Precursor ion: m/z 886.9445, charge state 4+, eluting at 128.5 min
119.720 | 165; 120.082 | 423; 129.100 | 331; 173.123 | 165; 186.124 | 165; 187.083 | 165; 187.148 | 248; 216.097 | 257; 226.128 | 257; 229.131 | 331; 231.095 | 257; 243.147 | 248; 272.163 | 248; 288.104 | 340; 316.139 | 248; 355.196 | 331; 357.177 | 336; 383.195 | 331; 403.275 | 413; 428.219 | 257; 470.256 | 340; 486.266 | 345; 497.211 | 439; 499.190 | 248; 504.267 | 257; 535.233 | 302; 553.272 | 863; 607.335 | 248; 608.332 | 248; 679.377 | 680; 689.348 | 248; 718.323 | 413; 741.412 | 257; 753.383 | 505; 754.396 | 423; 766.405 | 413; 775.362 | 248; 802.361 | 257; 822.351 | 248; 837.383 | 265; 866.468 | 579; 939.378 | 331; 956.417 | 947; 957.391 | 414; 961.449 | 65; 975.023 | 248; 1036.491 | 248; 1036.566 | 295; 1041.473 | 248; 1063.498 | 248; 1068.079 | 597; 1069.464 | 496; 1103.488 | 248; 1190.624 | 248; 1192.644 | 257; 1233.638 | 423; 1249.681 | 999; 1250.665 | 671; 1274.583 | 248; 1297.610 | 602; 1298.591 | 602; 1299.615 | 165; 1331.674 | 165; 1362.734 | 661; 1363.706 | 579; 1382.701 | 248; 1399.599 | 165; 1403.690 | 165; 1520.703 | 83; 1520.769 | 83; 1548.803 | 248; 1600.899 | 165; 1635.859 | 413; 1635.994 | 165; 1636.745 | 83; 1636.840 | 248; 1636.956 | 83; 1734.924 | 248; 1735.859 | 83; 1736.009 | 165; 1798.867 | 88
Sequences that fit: {"SFNKGDC(cam)FILDLGETIVSWIGSQANIFEKQK": "very likely"}
Molecular formula: C160H246N40O49S
Explained intensity: 23%
Order taken from the database: S1-I9, L10-D11, G13-E14, T15-I16, I20-G21, S22-I26, F27-K31
Identified fragments: 679.377 (y_5); 1192.644 (y_10); 1362.734 (y_12); 1548.803 (y_13); 1635.859 (y_14); 1734.924 (y_15); 975.023 (y_17^2+); 1068.079 (y_19^2+); 1069.464 (b_9); 535.233 (b_9^2+); 1297.610 (b_11); 766.405 (y_13-NH3^2+); 939.378 (b_8-NH3); 120.082 (immonium F)

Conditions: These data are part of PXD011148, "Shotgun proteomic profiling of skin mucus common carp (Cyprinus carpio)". In terms of species, the sample is from Cyprinus carpio. Sample conditions: material: skin mucus; treatment: Ichthyophthirius multifiliis exposure by cohabitation; time: 9 days post-exposure; group: exposed 9 days. The digesting enzyme was trypsin. Acquisition was done on TripleTOF 5600.